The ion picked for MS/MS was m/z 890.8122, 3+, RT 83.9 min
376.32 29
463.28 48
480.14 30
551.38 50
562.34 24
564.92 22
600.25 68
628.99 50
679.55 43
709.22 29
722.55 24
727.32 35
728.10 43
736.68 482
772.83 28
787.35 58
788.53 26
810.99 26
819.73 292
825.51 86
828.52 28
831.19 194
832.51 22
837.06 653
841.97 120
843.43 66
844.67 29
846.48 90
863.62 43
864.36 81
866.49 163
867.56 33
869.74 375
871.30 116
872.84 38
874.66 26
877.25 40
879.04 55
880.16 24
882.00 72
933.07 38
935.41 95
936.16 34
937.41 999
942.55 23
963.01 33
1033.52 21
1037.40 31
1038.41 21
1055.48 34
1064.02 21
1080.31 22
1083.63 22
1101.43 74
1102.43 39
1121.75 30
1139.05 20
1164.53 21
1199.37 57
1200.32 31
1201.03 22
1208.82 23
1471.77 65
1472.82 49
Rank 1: [TMT6plex]-LSK[TMT6plex]PPFQTNPS[Phospho]PEM[Oxidation]VSK[TMT6plex]
Confidence: 99%
Molecular formula: C108[13C]12H196N24[15N]3O36PS | Theoretical neutral mass: 2669.4108 Da | Precursor error: +1.5 ppm | Matched intensity: 31% | Bond coverage: 9 of 16 | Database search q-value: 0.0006 | Protein: AT-rich interactive domain-containing protein 4B (ARID4B, Q4LE39) | Position in protein: 665-681 | Species: Homo sapiens | Precursor neutral mass: 2669.415 Da
Marked peaks: 376.32 -> y1, 463.28 -> y2, 551.38 -> y8-H3PO4 2+, 562.34 -> y3, 600.25 -> y8 2+, 679.55 -> b8 2+, 709.22 -> y4, 736.68 -> b9 2+, 787.35 -> b3, 788.53 -> b3 M+1, 819.73 -> b11-H3PO4 2+, 866.49 -> b4-H2O, 935.41 -> y6, 942.55 -> y14 2+, 1101.43 -> y8-H3PO4, 1164.53 -> y16 2+, 1199.37 -> y8, 1200.32 -> y8 M+1, 1471.77 -> b9, 1472.82 -> b9 M+1

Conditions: Species sampled: Homo sapiens. Conditions of this sample: strain: HEK293T; material: cells; extract: phosphopeptide enrichment (Fe-NTA); fraction: 1. The sample was digested using trypsin. Instrument = Orbitrap Fusion Lumos; fragmentation = CID. Fragment masses are of low resolution, good to about 0.5 m/z.